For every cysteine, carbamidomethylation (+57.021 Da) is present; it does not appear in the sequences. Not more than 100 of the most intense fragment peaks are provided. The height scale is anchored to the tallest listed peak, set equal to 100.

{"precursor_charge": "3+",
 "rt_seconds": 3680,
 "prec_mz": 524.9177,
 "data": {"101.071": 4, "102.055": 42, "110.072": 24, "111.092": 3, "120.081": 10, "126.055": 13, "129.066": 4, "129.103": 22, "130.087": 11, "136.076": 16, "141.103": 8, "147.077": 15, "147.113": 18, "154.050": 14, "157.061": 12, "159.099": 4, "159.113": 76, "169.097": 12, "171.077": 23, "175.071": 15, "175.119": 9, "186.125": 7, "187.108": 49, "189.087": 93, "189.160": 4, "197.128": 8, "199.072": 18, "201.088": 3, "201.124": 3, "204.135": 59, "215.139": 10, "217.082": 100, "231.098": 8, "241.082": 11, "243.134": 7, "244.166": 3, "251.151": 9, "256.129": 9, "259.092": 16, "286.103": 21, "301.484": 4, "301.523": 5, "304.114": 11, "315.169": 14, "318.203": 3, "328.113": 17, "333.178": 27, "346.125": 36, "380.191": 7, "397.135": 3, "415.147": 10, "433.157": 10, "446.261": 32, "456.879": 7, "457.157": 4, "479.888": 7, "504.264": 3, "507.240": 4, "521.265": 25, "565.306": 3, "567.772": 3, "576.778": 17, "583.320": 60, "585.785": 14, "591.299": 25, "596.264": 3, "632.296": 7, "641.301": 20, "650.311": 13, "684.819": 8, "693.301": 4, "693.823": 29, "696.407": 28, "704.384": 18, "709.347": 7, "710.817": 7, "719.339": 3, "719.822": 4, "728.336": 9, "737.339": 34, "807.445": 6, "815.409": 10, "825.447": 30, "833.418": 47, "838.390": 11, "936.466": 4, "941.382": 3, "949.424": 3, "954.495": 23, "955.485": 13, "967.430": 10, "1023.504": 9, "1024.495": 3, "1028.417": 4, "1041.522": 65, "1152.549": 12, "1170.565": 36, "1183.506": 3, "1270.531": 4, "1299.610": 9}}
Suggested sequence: VSSEESEEIHLEGK
Assignment confidence: high
PTMs: none
Error: -0.1 ppm
Intensity explained: 77%
Order taken from the database: none
Marked peaks:
m/z 147.11: y1
m/z 204.14: y2
m/z 333.18: y3
m/z 446.26: y4
m/z 583.32: y5
m/z 696.41: y6
m/z 825.45: y7
m/z 954.50: y8
m/z 1041.52: y9
m/z 521.27: y9²⁺
m/z 1170.57: y10
m/z 585.79: y10²⁺
m/z 1299.61: y11
m/z 650.31: y11²⁺
m/z 693.82: y12²⁺
m/z 737.34: y13²⁺
m/z 187.11: b2
m/z 129.10: y1-H2O
m/z 130.09: y1-NH3
m/z 186.13: y2-H2O
m/z 315.17: y3-H2O
m/z 565.31: y5-H2O
m/z 807.45: y7-H2O
m/z 1023.50: y9-H2O
m/z 1024.50: y9-NH3
m/z 1152.55: y10-H2O
m/z 576.78: y10-H2O²⁺
m/z 641.30: y11-H2O²⁺
m/z 684.82: y12-H2O²⁺
m/z 728.34: y13-H2O²⁺
m/z 169.10: b2-H2O
m/z 256.13: b3-H2O
m/z 159.11: a2
m/z 147.08: int(SS-CO)
m/z 157.06: int(SS-H2O)
m/z 175.07: int(SS)
m/z 189.09: int(SE-CO)
m/z 199.07: int(SE-H2O)
m/z 215.14: int(EI-CO)
m/z 217.08: int(SE)
m/z 231.10: int(EE-CO)
m/z 241.08: int(EE-H2O)
m/z 243.13: int(EI)
m/z 251.15: int(IH)
m/z 259.09: int(EE)
m/z 286.10: int(SSE-H2O)
m/z 304.11: int(SSE)
m/z 328.11: int(SEE-H2O)
m/z 346.13: int(SEE)
m/z 380.19: int(EIH)
m/z 433.16: int(SSEE)
m/z 102.06: imm(E)
m/z 110.07: imm(H)

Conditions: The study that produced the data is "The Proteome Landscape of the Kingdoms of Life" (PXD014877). Conditions of this sample: organism: Gallus gallus; fraction: high-pH fraction 7. Digest: trypsin. The peptide ions were fragmented by HCD; the mass spectrometer was Q Exactive.